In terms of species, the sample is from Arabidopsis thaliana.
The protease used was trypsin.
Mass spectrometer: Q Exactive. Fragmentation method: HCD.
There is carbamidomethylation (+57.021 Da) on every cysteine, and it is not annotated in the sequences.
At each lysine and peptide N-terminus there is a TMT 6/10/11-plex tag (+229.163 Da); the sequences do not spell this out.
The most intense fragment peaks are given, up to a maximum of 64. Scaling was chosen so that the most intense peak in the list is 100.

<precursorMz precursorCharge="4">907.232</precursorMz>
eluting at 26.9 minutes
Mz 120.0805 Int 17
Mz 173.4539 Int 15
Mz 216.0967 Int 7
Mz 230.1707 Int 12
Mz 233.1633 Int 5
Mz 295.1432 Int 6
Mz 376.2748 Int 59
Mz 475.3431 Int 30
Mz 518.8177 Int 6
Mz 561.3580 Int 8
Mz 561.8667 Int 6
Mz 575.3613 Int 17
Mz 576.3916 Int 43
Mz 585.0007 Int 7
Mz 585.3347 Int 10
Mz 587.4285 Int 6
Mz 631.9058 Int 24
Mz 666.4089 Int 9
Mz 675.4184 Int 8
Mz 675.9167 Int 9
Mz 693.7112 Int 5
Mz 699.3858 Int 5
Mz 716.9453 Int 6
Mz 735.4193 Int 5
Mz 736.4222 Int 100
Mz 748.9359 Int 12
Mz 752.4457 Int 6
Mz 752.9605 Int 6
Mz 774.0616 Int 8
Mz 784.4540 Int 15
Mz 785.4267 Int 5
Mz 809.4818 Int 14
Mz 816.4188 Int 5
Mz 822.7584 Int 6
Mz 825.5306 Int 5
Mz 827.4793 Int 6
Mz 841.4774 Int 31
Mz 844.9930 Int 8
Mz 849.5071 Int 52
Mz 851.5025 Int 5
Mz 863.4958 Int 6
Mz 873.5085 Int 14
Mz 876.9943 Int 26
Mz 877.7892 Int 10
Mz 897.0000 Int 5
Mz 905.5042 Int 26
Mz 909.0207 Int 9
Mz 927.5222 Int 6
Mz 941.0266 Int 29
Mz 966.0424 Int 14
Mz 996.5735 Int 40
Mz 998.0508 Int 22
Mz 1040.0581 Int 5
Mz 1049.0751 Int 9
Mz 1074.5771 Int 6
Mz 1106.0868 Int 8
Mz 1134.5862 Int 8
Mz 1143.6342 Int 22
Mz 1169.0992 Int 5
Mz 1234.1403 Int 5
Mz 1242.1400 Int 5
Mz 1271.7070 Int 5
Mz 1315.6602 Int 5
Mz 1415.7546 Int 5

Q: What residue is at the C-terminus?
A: K = lysine.

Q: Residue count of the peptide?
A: Length: 28 residues.

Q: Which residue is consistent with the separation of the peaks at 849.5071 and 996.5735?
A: Gap: 147.0664 | Match: phenylalanine (F) | Residue mass: 147.0684

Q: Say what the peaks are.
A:
- 376.2748: y(1)
- 475.3431: y(2)
- 576.3916: y(3)
- 736.4222: y(4)
- 849.5071: y(5)
- 996.5735: y(6)
- 1143.6342: y(7)
- 1271.7070: y(8)
- 1415.7546: y(10)
- 816.4188: y(12)^2
- 587.4285: b(1)
- 825.5306: b(3)
- 518.8177: b(6)^2
- 575.3613: b(7)^2
- 631.9058: b(8)^2
- 675.4184: b(9)^2
- 748.9359: b(10)^2
- 784.4540: b(11)^2
- 841.4774: b(12)^2
- 876.9943: b(13)^2
- 585.0007: b(13)^3
- 905.5042: b(14)^2
- 941.0266: b(15)^2
- 998.0508: b(16)^2
- 699.3858: b(17)^3
- 1106.0868: b(18)^2
- 1134.5862: b(19)^2
- 1242.1400: b(21)^2
- 1315.6602: b(22)^2
- 666.4089: b(9)-H2O^2
- 897.0000: b(14)-NH3^2
- 1040.0581: b(17)-NH3^2
- 1169.0992: b(20)-H2O^2
- 216.0967: int(NT)
- 295.1432: int(FF)
- 120.0805: immonium F
- 230.1707: whole tag
- 585.3347: b(13)^3 isotope
- 675.9167: b(9)^2 isotope

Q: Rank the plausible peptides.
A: KHTGPGILSM(+15.99)ANAGANTN(+0.98)GSQFFICTVK, high

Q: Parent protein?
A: Peptidyl-prolyl cis-trans isomerase CYP19-2 (CYP19-2, Q9SKQ0), residues 99 to 126; number of other genes with the same peptide: 2.